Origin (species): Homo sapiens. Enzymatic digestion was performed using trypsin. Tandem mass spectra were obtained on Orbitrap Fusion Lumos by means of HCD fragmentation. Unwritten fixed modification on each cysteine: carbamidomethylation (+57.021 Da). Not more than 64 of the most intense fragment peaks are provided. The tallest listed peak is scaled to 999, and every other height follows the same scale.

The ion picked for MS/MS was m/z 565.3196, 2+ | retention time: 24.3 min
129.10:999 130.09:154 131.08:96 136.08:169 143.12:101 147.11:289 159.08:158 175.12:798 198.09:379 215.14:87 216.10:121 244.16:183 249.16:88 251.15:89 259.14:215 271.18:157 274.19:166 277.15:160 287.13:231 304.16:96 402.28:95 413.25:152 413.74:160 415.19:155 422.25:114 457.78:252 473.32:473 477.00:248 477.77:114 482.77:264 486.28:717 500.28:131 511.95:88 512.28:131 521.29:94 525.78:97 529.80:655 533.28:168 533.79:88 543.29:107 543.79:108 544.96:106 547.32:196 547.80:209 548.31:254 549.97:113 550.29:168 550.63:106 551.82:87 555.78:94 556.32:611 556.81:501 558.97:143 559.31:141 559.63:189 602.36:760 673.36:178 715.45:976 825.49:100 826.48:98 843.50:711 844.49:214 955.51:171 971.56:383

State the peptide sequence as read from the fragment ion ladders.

A precursor at m/z 565.3196 with charge 2+ means a neutral mass of 1128.625 Da.

y ladder as read from the C-terminus, with water plus a proton (19.018) as the base:
y1 175.12: +156.10 = R
y2 274.19: +99.07 = V
y3 402.28: +128.09 = K
y4 473.32: +71.04 = A
y5 602.36: +129.04 = E
y6 715.45: +113.09 = L/I
y7 843.50: +128.05 = Q
y ion 971.56: +128.06 = perhaps Q, or A + G (order unknown)
Last y -> MH+ (whole peptide): 158.07 = perhaps A + S, or G + T (order unknown)

The b ladder begins at 1.007 (a proton) and is read from the N-terminus:
b2 159.08: +158.07 = perhaps A + S, or G + T (order unknown)
b3 216.10: +57.02 = G
b4 287.13: +71.03 = A
b5 415.19: +128.06 = Q
b ion 955.51: +540.32 = an unresolved gap
Final b -> MH+ less water: 156.11 = R

Together the steps give (158.07 Da)GAQLEAKVR, with each open stretch written as its mass. Read L as L or I.

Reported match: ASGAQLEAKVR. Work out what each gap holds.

158.07: AS, 158.069 by calculation
Whole peptide: calculated 1128.625 Da, measured 1128.625.

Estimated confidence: near certain
Assignments: a2 131.08, b2 159.08, y1 175.12, b3-H2O 198.09, b3 216.10, a4 259.14, y2 274.19, b4 287.13, y3 402.28, y7-H2O++ 413.25, y7-NH3++ 413.74, b5 415.19, y7++ 422.25, y8++ 457.78, y4 473.32, y9-NH3++ 477.77, y9++ 486.28, y10-NH3++ 521.29, y10++ 529.80, parent-H2O++ 556.32, parent-NH3++ 556.81, y5 602.36, y6 715.45, y7-H2O 825.49, y7-NH3 826.48, y7 843.50, b10 955.51, y9 971.56